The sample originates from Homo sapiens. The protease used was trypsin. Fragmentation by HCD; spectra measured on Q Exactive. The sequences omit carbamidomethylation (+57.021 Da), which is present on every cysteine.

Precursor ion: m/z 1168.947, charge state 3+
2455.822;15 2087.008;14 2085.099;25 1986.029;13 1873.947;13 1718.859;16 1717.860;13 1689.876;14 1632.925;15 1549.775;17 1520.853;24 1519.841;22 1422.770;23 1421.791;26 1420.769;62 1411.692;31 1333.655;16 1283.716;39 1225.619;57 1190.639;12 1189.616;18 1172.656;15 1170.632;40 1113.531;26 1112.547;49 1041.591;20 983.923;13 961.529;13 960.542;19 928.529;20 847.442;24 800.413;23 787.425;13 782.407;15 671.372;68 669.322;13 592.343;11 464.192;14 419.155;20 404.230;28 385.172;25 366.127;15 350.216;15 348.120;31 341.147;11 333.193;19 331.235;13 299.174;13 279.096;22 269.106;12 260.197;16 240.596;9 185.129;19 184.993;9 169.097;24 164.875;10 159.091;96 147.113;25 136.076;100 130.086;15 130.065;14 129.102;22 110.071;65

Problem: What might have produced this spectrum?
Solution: ALELDRNNADLWYNLAIVHIELKEPNEALK
Posterior probability: 0.90

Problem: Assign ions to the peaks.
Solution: {"Imm-Y": 136.076, "Imm-W": 159.091, "y6": 671.372, "Imm-H": 110.071, "y12": 1420.769, "b11": 1225.619, "b10": 1112.547, "y10": 1170.632, "y11": 1283.716, "b12": 1411.692, "b18": 2085.099, "y1": 147.113, "y13 13C": 1520.853, "y7": 800.413, "y13": 1519.841, "y1-18": 129.102, "y9": 1041.591, "b2": 185.129, "y2": 260.197, "IVH internal": 350.216, "y14": 1632.925, "y1-17": 130.086, "y7-18": 782.407, "WYN internal": 464.192, "b17": 1986.029, "y3": 331.235, "EPN internal": 341.147}

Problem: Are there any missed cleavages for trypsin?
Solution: Missed cleavages: 2; C-terminal to R6 and K23.

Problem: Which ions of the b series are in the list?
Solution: b2, b10, b11, b12, b17 and b18.